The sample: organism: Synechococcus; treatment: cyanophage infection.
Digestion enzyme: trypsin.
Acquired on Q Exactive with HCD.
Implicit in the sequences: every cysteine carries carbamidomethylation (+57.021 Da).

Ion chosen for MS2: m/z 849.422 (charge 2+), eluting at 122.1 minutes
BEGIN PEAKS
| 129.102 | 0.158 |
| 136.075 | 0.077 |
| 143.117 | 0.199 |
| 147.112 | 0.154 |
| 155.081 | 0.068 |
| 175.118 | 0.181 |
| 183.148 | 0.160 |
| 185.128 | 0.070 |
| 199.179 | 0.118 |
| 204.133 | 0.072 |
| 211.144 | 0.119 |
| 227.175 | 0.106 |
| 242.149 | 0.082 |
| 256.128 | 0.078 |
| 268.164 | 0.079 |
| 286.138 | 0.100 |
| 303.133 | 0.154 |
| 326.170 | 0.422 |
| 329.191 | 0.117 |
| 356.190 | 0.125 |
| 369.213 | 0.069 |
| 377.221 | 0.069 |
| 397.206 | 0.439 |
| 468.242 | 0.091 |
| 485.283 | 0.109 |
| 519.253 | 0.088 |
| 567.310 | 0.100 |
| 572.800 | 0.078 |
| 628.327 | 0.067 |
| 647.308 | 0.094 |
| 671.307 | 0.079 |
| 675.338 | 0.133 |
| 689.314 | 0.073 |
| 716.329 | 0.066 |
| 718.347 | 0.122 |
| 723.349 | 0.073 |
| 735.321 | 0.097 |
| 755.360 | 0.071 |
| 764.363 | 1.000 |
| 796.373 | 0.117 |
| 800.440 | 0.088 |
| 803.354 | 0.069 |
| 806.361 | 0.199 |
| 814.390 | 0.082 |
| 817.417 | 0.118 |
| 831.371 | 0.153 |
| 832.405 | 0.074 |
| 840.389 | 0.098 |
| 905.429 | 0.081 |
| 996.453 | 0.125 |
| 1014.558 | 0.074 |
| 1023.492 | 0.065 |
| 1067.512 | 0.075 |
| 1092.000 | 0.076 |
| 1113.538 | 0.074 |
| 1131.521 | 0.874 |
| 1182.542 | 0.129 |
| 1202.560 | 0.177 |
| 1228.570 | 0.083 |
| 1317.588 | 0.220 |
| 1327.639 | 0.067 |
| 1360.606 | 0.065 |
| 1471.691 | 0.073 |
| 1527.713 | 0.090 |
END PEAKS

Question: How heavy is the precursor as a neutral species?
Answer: It is 1696.829 Da, since (m/z − 1.00728) × 2 gives that value.

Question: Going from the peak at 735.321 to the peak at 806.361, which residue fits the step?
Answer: Gap: 71.040 | Match: alanine (A) | Residue mass: 71.037

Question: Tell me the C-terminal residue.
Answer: K, that is, lysine.

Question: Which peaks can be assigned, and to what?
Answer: {"y1 +K": 147.112, "y2 +G": 204.133, "y8": 735.321, "y9 +A": 806.361, "y10 +V": 905.429, "y12 +PE": 1131.521, "y13 +A": 1202.560, "y14 +D": 1317.588, "y16 +PL": 1527.713, "y16²⁺": 764.363, "b3 +AVP": 268.164, "b6 +LDA": 567.310, "y1-H2O": 129.102, "y16-H2O²⁺": 755.360, "a2": 143.117, "internal PLD": 326.170, "internal PLDA": 397.206}

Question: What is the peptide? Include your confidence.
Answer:
1. AVPLDAPEVANDASGSGK (near certain, 99%)

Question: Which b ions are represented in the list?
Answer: b3 and b6.

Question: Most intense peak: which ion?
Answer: It is y16²⁺ at m/z 764.363: the last 16 residues (PLDAPEVANDASGSGK), charge 2+.